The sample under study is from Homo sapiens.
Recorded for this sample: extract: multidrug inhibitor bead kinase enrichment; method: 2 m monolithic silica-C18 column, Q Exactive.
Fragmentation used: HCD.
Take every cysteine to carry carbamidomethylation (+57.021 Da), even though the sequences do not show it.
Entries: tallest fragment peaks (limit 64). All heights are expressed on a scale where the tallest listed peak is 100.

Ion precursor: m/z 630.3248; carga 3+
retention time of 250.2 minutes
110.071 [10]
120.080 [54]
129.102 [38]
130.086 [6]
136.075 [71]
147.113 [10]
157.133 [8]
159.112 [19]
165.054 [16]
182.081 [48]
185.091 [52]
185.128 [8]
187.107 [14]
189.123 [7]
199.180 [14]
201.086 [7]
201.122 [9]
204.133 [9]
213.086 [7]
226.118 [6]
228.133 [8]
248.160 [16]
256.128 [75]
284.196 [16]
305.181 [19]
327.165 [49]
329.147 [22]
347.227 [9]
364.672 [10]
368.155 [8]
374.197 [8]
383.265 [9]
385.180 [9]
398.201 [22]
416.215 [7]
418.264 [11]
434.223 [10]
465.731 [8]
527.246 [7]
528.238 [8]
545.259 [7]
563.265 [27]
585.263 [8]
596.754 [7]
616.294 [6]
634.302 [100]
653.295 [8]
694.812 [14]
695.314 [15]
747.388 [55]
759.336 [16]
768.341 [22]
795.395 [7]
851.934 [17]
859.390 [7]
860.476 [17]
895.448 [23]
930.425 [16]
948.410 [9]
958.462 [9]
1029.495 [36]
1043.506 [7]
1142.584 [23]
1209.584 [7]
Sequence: VSGLSHVDYALIAEETGK (0.99)
Modifications: none
Intensity explained: 51%
Bond coverage: 13 of 17
From protein: Acyl-CoA dehydrogenase family member 11 (ACAD11, Q709F0)
Position in protein: 441-458
Organism: Homo sapiens
Residues the ladder does not order: G3-V7
Fragment assignments:
110.071 [10] "immonium H"
120.080 [54] "unassigned"
129.102 [38] "y1-H2O"
130.086 [6] "y1-NH3"
136.075 [71] "immonium Y"
147.113 [10] "y1"
157.133 [8] "int. AL-CO"
159.112 [19] "a2"
165.054 [16] "unassigned"
182.081 [48] "unassigned"
185.091 [52] "unassigned"
185.128 [8] "int. AL"
187.107 [14] "b2"
189.123 [7] "unassigned"
199.180 [14] "unassigned"
201.086 [7] "int. AE"
201.122 [9] "int. LS"
204.133 [9] "y2"
213.086 [7] "unassigned"
226.118 [6] "b3-H2O"
228.133 [8] "unassigned"
248.160 [16] "unassigned"
256.128 [75] "unassigned"
284.196 [16] "unassigned"
305.181 [19] "y3"
327.165 [49] "unassigned"
329.147 [22] "unassigned"
347.227 [9] "unassigned"
364.672 [10] "unassigned"
368.155 [8] "unassigned"
374.197 [8] "y7++"
383.265 [9] "unassigned"
385.180 [9] "unassigned"
398.201 [22] "b8++"
416.215 [7] "y4-H2O"
418.264 [11] "unassigned"
434.223 [10] "y4"
465.731 [8] "unassigned"
527.246 [7] "unassigned"
528.238 [8] "unassigned"
545.259 [7] "y5-H2O"
563.265 [27] "y5"
585.263 [8] "unassigned"
596.754 [7] "unassigned"
616.294 [6] "y6-H2O"
634.302 [100] "y6"
653.295 [8] "unassigned"
694.812 [14] "unassigned"
695.314 [15] "unassigned"
747.388 [55] "y7"
759.336 [16] "unassigned"
768.341 [22] "unassigned"
795.395 [7] "b8"
851.934 [17] "y16++"
859.390 [7] "unassigned"
860.476 [17] "y8"
895.448 [23] "y17++"
930.425 [16] "unassigned"
948.410 [9] "unassigned"
958.462 [9] "b9"
1029.495 [36] "b10"
1043.506 [7] "unassigned"
1142.584 [23] "b11"
1209.584 [7] "y11"